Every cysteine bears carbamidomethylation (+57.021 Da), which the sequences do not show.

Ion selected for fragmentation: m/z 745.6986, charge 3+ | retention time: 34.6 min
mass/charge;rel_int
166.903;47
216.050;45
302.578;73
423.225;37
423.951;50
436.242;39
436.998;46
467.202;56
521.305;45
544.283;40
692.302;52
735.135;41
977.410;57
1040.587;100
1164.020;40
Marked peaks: b(5) = 467.202; y(4) = 521.305; b(8) = 692.302; b(11) = 977.410; y(9) = 1040.587
Match: ANSGHPGAPMGM[Oxidation]APVSHVLFNK (prob. 40%); or ANSGHPGAPM[Oxidation]GMAPVSHVLFNK (prob. 20%)

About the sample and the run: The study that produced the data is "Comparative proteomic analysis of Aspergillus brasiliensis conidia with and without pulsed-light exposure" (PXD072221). Derived from Aspergillus brasiliensis CBS 101740. Shotgun proteomics compared Aspergillus brasiliensis conidia exposed to a high-fluence pulsed-light treatment (xenon lamp) with untreated conidia, to assess molecular alterations such as oxidative damage. Four biological replicates per condition, label-free. Experimental condition: strain: CBS 101740; material: conidia; treatment: untreated control; dose: 0 J/cm2. Proteins were subjected to digestion with trypsin. MS instrument: Q Exactive HF.